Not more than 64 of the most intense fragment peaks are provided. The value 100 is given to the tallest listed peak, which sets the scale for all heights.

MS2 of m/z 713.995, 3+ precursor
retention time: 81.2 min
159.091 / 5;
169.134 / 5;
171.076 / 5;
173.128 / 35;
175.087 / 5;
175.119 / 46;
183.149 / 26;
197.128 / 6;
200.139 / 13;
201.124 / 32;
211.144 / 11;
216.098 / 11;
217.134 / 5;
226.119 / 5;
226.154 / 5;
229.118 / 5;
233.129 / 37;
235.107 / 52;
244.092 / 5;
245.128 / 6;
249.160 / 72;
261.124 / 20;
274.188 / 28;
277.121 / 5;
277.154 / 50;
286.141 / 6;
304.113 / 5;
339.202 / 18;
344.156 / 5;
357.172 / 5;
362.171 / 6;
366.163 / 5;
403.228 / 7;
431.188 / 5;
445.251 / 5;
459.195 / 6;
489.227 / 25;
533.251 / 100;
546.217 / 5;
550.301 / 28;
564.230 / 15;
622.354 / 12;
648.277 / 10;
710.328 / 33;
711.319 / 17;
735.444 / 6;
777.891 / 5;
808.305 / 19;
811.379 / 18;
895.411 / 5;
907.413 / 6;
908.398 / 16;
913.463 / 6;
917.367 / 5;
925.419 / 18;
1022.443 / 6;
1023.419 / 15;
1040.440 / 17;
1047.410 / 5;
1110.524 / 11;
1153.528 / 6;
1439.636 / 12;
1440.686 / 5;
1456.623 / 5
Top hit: LYFPYTSDLDNTC[+57.0215]FEVR (prob. 99%)
Formula: C97H138N22O31S; Bonds covered: 11 of 16; From protein: Carboxypeptidase regulatory-like domain-containing protein (DPMN_005284, A0A9D4MSY7); Position in protein: 459-475; Observed mass: 2138.963 Da
Interpreted peaks:
* 175.119 = y1 +R
* 274.188 = y2 +V
* 403.228 = y3 +E
* 550.301 = y4 +F
* 710.328 = y5 +C[+57.0215]
* 811.379 = y6 +T
* 925.419 = y7 +N
* 1040.440 = y8 +D
* 1153.528 = y9 +L
* 1456.623 = y12 +TSD
* 277.154 = b2 +LY
* 907.413 = y7-H2O
* 908.398 = y7-NH3
* 1022.443 = y8-H2O
* 1023.419 = y8-NH3
* 1439.636 = y12-NH3
* 249.160 = a2
* 304.113 = internal-TSD
* 362.171 = internal-PYT
* 564.230 = internal-PYTSD

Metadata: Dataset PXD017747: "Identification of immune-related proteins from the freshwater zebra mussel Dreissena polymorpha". This sample is of Dreissena polymorpha origin. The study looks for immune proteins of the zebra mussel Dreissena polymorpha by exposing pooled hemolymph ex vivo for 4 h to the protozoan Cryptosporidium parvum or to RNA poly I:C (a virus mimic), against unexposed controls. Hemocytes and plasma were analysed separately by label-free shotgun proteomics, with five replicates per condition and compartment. Digestion was done with trypsin. Acquired on Q Exactive HF.